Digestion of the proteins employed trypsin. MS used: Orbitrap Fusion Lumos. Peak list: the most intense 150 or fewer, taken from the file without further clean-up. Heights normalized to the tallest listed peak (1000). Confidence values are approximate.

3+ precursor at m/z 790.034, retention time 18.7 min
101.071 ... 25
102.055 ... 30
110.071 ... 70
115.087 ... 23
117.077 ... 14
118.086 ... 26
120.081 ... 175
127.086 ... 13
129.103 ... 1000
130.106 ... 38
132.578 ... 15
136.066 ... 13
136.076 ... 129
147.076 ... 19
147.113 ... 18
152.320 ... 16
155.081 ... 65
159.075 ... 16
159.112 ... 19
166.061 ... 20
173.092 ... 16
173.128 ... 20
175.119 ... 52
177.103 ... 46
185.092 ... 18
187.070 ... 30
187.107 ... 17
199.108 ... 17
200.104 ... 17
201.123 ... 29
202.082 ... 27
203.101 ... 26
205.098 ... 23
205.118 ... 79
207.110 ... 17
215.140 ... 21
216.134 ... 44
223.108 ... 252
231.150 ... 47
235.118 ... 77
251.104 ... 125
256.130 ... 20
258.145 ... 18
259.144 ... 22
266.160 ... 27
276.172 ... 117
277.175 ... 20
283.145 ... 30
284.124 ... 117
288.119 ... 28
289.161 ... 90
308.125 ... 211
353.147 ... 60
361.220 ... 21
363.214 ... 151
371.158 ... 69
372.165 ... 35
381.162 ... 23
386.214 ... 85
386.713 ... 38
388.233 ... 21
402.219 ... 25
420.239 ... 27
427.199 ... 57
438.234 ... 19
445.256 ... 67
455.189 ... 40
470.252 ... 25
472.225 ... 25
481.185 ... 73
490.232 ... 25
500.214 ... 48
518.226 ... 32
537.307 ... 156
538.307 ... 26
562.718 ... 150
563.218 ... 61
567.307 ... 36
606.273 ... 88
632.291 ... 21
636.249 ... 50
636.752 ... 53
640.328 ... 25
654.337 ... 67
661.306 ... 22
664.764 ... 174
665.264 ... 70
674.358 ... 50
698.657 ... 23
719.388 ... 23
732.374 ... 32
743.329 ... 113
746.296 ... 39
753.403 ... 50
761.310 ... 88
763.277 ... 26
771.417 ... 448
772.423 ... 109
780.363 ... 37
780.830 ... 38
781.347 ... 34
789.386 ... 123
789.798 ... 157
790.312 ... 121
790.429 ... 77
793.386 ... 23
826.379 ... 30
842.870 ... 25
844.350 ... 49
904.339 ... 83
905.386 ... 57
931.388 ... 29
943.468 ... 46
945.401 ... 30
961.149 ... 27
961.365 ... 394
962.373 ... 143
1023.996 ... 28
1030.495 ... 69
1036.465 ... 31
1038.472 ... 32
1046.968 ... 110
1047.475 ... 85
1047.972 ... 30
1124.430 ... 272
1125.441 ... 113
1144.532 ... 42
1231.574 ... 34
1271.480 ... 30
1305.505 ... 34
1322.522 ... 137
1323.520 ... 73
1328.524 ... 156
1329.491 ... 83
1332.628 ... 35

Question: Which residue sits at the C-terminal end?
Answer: V, valine.

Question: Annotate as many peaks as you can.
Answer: y_1 (118.086), y_2 (205.118), y_5 (537.307), y_6 (674.358), y_7 (771.417), y_7++ (386.214), y_9 (943.468), y_10 (1030.495), y_11 (1144.532), y_12 (1231.574), y_13 (1332.628), y_21++ (1046.968), b_2 (276.172), b_7 (793.386), b_10 (1036.465), y_2-H2O (187.107), y_7-H2O (753.403), y_21-NH3++ (1038.472), b_2-NH3 (259.144), b_4-NH3++ (207.110), internal PGE (284.124), internal GET (288.119), internal PHK (363.214), internal PGES (371.158), internal PHKG (420.239), internal HKGF (470.252), internal PGESF (518.226), internal PHKGF (567.307), internal PHKGFS (654.337), immonium E (102.055), immonium H (110.071), immonium F (120.081), b_2 isotope (277.175), internal PGES isotope (372.165), y_7++ isotope (386.713), y_5 isotope (538.307), y_7 isotope (772.423), y_21++ isotope (1047.475), y_21++ 2nd isotope (1047.972)

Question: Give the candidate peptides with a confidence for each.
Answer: FKPGESFGGETSNSGDPHKGFSV
Estimated confidence: 99%